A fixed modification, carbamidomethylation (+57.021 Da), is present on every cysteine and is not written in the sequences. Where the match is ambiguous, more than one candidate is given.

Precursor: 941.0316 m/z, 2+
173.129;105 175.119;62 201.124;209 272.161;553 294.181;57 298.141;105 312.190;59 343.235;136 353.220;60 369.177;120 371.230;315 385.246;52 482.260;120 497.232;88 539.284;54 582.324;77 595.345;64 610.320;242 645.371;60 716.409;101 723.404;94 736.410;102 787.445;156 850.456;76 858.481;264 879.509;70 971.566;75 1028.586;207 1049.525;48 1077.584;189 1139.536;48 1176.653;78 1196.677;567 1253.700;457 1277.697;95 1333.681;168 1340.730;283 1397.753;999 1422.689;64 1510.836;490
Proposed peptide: TVAVIGSGPAGLAAAQQLTR - very strong
Modified residues: none
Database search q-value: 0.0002
Taxon: Streptomyces rimosus
Neutral mass: 1880.049 Da
Matched peaks: 173.13: a2, 175.12: y1, 201.12: b2, 272.16: b3, 343.24: a4, 353.22: b4-H2O, 371.23: b4, 645.37: y5, 716.41: y6, 787.45: y7, 858.48: y8, 971.57: y9, 1028.59: y10, 1196.68: y12, 1253.70: y13, 1340.73: y14, 1397.75: y15, 1510.84: y16

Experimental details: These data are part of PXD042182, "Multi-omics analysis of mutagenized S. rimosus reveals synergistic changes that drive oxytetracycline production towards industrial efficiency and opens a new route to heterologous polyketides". The biological source of the sample is Streptomyces rimosus subsp. rimosus. Recorded for this sample: material: cells. Digestion protease: trypsin. These spectra were measured on Q Exactive HF. Fragment m/z values are singly charged equivalents where a charge could be assigned, and as recorded otherwise.